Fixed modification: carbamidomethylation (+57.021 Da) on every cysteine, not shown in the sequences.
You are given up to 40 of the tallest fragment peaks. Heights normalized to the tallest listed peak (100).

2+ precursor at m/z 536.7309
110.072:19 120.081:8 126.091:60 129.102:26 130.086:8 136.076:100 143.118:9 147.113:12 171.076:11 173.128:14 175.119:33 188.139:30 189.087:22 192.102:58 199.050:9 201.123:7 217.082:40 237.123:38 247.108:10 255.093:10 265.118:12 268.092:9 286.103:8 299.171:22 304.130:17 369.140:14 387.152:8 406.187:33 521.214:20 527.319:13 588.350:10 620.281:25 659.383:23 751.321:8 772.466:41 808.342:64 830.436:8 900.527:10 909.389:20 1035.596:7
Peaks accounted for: 136.08 = imm. Y | 808.34 = y7+ | 237.12 = a2+ | 406.19 = y3+ | 175.12 = y1+ | 620.28 = y5+ | 909.39 = y8+ | 521.21 = y4+ | 304.13 = b3-H2O+ | 265.12 = b2+ | 247.11 = b2-H2O+ | 751.32 = y6+
Suggested sequence: YTGMVDCAR
Match probability: 0.99
Not ruled out: none found
Modified residues: only the fixed ones
Molecular formula: C43H69N13O15S2
Error: -0.5 ppm
Explained intensity: 43%
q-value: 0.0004
Observed mass: 1071.447 Da

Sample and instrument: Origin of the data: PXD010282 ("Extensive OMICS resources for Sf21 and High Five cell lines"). Species in the dataset: Spodoptera frugiperda and Trichoplusia ni. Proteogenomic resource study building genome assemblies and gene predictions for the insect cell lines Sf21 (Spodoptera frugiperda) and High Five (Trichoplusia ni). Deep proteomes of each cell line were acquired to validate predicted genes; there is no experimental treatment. Conditions of this sample: strain: Sf21; material: cells; extract: tryptic peptides, high pH reversed-phase prefractionated; method: MaxQuant Andromeda peak list, HCD FTMS. Digestion was done with trypsin. The software merged each recognised isotope cluster into one peak at charge 1.